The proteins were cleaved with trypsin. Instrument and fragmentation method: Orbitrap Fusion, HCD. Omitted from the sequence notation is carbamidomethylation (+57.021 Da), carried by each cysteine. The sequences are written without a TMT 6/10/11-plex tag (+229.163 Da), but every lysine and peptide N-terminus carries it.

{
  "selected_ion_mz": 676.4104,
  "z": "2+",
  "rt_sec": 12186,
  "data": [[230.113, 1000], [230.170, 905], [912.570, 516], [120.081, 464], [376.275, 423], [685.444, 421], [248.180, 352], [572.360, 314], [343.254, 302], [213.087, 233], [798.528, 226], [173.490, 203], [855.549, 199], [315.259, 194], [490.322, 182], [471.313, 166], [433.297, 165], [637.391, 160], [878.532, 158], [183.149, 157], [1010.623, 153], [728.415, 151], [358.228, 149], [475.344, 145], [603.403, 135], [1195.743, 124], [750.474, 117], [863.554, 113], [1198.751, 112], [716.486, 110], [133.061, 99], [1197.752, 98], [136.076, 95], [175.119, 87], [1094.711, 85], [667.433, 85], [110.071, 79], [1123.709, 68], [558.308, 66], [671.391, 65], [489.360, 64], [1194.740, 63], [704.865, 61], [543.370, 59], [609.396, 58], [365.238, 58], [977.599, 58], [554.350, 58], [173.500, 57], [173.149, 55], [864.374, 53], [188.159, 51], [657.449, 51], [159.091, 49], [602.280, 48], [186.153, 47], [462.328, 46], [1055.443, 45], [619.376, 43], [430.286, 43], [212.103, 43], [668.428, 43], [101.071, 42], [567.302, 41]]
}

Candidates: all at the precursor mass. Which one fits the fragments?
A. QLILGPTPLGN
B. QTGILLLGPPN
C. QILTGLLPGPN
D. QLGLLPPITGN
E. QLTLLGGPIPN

Answer: E, QLTLLGGPIPN.

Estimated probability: 99%
Annotation: 101.071 is imm Q; 133.061 is y1; 212.103 is y2-H2O; 213.087 is y2-NH3; 230.113 is y2; 230.170 is intact tag; 358.228 is b1; 471.313 is b2; 554.350 is b3-H2O; 572.360 is b3; 657.449 is a4; 667.433 is b4-H2O; 685.444 is b4; 798.528 is b5; 855.549 is b6; 912.570 is b7